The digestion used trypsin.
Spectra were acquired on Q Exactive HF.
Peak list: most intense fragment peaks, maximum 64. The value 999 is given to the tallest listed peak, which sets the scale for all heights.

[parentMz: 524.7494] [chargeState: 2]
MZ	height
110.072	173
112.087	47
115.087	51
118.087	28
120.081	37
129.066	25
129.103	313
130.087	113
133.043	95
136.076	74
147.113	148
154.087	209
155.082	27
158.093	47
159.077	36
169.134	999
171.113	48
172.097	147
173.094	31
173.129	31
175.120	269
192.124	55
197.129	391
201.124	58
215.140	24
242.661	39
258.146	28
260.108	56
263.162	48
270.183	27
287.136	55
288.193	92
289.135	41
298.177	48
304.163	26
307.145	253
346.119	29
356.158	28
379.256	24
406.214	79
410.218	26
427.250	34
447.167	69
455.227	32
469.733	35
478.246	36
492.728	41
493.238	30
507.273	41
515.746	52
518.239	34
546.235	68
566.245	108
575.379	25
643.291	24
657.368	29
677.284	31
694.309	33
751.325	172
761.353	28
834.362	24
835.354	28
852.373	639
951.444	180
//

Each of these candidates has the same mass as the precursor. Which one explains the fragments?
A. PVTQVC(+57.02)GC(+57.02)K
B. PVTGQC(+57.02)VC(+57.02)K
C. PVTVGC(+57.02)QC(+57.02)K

PVTGQC(+57.02)VC(+57.02)K, labeled B.

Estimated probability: 99%
Peak annotations: {"169.134": "a2", "852.373": "y7", "197.129": "b2", "129.103": "y1-H2O", "307.145": "y2", "951.444": "y8", "751.325": "y6", "147.113": "y1", "130.087": "y1-NH3", "566.245": "y4", "133.043": "imm C(cam)", "406.214": "y3", "447.167": "int(TGQC(+57.02))", "201.124": "int(VT)", "260.108": "int(C(+57.02)V)", "287.136": "int(TGQ)", "515.746": "p-H2O²⁺", "298.177": "b3", "289.135": "y2-H2O", "159.077": "int(TG)", "694.309": "y5", "173.129": "int(VT-CO)", "677.284": "y5-NH3", "346.119": "int(GQC(+57.02))", "835.354": "y7-NH3", "258.146": "int(VTG)", "270.183": "a3", "643.291": "b6", "834.362": "y7-H2O"}